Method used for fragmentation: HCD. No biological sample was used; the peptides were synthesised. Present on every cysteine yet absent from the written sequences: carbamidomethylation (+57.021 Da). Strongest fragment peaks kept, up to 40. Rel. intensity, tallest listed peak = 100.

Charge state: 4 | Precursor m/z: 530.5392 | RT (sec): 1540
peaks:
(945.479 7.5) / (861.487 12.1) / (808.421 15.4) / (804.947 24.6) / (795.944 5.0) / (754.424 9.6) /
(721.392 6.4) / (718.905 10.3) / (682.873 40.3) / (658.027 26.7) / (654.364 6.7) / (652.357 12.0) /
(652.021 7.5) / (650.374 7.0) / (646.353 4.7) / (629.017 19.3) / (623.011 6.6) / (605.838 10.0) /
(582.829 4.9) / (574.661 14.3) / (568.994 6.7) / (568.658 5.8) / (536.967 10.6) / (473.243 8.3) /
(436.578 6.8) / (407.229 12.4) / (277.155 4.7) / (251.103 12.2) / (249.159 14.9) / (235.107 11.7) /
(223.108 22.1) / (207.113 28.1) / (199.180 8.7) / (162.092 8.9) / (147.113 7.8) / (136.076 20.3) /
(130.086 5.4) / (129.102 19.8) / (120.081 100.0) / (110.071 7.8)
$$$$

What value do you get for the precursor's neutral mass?
Take the m/z, subtract 1.00728, multiply what remains by 4, and you get 2118.128 Da.

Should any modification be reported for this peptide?
No modification to report.

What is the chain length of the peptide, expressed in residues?
Length: 18 residues.

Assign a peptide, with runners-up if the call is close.
FSYLTAHKIIHSGEKPYK, near certain, 99%

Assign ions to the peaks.
147.113: y1, 407.229: y3, 721.392: y6, 808.421: y7, 945.479: y8, 473.243: y8^2, 650.374: y11^2, 718.905: y12^2, 754.424: y13^2, 804.947: y14^2, 536.967: y14^3, 861.487: y15^2, 574.661: y15^3, 629.017: y16^3, 658.027: y17^3, 235.107: b2, 129.102: y1-H2O, 130.086: y1-NH3, 646.353: y5-H2O, 795.944: y14-H2O^2, 207.113: a2, 223.108: internal SY-CO, 249.159: internal YL-CO, 251.103: internal SY, 277.155: internal YL, 110.071: H immonium, 120.081: F immonium, 136.076: Y immonium

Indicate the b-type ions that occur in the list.
b2.

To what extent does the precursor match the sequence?
Calculated m/z: 530.5388; error: +0.7 ppm.

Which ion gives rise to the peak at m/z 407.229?
You are looking at y3 at m/z 407.229, which corresponds to the last 3 residues (PYK), charge 1+.